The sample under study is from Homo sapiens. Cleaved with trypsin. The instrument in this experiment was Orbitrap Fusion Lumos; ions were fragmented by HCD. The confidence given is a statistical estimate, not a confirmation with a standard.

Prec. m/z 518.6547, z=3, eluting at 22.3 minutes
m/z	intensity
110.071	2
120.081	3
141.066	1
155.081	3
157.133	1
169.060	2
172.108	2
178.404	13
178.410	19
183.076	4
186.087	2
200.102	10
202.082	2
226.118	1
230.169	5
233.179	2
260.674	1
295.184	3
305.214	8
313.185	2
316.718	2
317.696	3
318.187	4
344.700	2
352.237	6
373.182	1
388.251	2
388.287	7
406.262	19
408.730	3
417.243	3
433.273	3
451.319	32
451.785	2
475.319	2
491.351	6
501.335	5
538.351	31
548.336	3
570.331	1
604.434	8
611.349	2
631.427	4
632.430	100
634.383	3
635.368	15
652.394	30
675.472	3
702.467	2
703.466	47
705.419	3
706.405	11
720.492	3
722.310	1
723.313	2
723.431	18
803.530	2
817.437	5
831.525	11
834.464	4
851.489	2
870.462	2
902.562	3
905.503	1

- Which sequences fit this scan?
  (+304.21)-TLLAQANSK(+304.21) (confidence 99%)

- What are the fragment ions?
  451.32 y1; 538.35 y2; 652.39 y3; 723.43 y4; 851.49 y5; 406.26 b1; 632.43 b3; 703.47 b4; 831.53 b5; 902.56 b6; 260.67 y2-H2O²⁺; 634.38 y3-H2O; 635.37 y3-NH3; 317.70 y3-H2O²⁺; 318.19 y3-NH3²⁺; 705.42 y4-H2O; 706.41 y4-NH3; 834.46 y5-NH3; 417.24 y5-H2O²⁺; 905.50 y6-NH3; 501.34 b2-H2O; 491.35 a2; 604.43 a3; 675.47 a4; 803.53 a5; 172.11 internal AQ-CO; 186.09 internal AN; 200.10 internal AQ; 202.08 internal NS; 313.19 internal LAQ; 305.21 tag ion

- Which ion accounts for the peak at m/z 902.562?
  Identity of m/z 902.562: b6 - the first 6 residues (TLLAQA), charge 1+.

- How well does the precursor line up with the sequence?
  The calculated value is m/z 518.6551, and the resulting error is -0.7 ppm.